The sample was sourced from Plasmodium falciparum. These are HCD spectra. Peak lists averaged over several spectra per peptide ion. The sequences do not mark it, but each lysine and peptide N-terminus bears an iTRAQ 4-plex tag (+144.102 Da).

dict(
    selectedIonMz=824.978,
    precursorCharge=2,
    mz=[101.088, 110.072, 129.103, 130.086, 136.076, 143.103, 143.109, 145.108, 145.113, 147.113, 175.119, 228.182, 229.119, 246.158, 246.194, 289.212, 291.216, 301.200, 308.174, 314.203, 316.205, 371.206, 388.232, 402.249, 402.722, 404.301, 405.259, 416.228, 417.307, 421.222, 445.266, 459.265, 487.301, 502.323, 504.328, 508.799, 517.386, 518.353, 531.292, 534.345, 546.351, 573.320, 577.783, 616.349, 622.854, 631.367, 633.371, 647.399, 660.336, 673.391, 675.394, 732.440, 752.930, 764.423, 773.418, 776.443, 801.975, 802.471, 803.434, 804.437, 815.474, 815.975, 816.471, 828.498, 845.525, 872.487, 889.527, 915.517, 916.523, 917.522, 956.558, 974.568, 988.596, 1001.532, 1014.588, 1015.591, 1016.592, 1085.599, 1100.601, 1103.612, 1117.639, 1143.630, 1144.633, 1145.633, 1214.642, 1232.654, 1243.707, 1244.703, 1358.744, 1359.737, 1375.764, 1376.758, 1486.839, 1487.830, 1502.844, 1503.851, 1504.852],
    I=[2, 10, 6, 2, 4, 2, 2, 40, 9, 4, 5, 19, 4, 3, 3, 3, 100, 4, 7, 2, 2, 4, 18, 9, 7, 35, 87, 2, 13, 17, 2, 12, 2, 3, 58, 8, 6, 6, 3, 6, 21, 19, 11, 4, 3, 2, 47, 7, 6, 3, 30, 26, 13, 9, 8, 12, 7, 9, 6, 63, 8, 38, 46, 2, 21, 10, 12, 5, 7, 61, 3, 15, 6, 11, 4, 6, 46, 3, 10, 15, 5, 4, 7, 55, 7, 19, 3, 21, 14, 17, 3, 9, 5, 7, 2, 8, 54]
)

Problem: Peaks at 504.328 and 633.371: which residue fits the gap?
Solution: Between the peaks lies a gap of 129.043, matching glutamate (E), for which the residue mass is 129.043.

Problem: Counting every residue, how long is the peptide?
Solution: Residue count: 10.

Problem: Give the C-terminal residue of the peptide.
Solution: Lysine (K).

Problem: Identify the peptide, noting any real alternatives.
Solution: KEEELVEVNK - 0.99

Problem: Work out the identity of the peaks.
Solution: 145.108 (cleaved tag) | 229.119 (int(VE)) | 291.216 (y1) | 388.232 (y2-NH3) | 405.259 (y2) | 417.307 (b1) | 459.265 (b5^2) | 487.301 (y3-NH3) | 504.328 (y3) | 508.799 (b6^2) | 518.353 (a2) | 546.351 (b2) | 573.320 (b7^2) | 616.349 (y4-NH3) | 622.854 (b8^2) | 633.371 (y4) | 647.399 (a3) | 675.394 (b3) | 732.440 (y5) | 776.443 (a4) | 804.437 (b4) | 815.975 (p-H2O^2) | 816.471 (p-NH3^2) | 828.498 (y6-NH3) | 845.525 (y6) | 889.527 (a5) | 917.522 (b5) | 956.558 (y7-H2O) | 974.568 (y7) | 988.596 (a6) | 1016.592 (b6) | 1085.599 (y8-H2O) | 1103.612 (y8) | 1117.639 (a7) | 1145.633 (b7) | 1214.642 (y9-H2O) | 1232.654 (y9) | 1244.703 (b8) | 1358.744 (b9) | 1359.737 (b9 iso1)